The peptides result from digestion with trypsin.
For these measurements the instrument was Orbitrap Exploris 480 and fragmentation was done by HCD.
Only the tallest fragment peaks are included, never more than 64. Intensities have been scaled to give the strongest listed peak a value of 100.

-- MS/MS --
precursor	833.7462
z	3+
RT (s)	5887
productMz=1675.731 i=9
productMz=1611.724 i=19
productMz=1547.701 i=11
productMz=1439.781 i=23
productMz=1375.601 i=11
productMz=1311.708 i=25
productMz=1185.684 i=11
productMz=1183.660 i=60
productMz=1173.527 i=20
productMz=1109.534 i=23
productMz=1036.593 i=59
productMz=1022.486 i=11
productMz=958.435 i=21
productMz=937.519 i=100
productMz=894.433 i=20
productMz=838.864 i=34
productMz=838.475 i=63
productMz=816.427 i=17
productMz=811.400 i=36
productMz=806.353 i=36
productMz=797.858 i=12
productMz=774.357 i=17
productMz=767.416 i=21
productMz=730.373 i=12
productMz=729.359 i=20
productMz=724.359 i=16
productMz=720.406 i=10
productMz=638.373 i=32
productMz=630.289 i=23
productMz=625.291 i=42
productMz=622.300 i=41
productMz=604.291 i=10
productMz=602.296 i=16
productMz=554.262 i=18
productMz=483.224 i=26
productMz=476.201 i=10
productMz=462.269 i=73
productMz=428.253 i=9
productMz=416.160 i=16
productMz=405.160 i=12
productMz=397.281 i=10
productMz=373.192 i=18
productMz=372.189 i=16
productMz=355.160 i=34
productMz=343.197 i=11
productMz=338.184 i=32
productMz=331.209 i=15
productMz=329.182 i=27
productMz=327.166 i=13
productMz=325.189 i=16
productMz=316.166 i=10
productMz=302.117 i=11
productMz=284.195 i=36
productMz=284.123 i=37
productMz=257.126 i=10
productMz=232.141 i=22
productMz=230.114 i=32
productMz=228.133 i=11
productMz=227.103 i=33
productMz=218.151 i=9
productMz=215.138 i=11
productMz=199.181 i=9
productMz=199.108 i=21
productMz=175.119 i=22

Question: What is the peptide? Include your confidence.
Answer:
* GLIITQVVPGM[Oxidation]NSSQM[Oxidation]SVASEYR (confidence 0.99)

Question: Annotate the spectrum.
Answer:
y5 625.291
y7 811.400
b3 284.195
y2 338.184
y10-CH4SO 1109.534
y1 175.119
y8 958.435
y8-CH4SO 894.433
y10 1173.527
y15-CH4SO 1611.724
y4 554.262
y6 724.359
b4 397.281
y15 1675.731

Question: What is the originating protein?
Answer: Branched-chain amino acid ABC transporter, periplasmic component (Rmet_5877, Q1LAU0), residues 274 to 296.

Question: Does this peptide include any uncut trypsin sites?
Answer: It has none.

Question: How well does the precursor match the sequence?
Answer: We calculate m/z 833.7454, so the error is +0.9 ppm.